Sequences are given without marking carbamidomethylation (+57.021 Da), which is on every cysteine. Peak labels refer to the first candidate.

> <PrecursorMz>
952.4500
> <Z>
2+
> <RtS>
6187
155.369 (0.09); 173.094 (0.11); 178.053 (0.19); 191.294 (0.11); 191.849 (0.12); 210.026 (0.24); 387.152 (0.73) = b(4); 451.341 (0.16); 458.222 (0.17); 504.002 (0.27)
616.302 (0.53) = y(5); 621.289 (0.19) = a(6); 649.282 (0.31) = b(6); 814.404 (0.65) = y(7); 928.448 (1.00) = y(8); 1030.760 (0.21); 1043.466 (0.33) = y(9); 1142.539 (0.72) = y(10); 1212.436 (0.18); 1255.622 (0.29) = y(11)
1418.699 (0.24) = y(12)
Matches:
1. DGVDVYIVDNPTPDQTR, 0.99
Mass error: -5.5 ppm | Matched intensity: 73% | Source protein: Centromere/kinetochore protein zw10 homolog (czw-1, Q19642) | Location: 246-262 | Species: Caenorhabditis elegans | Neutral mass: 1902.885 Da

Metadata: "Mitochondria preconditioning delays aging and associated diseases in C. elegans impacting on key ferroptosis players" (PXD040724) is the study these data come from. The sample material stems from Caenorhabditis elegans. Experimental condition: material: whole worms; extract: tryptic digest of worm lysate. The peptides result from digestion with trypsin. Mass spectrometer used: Q Exactive.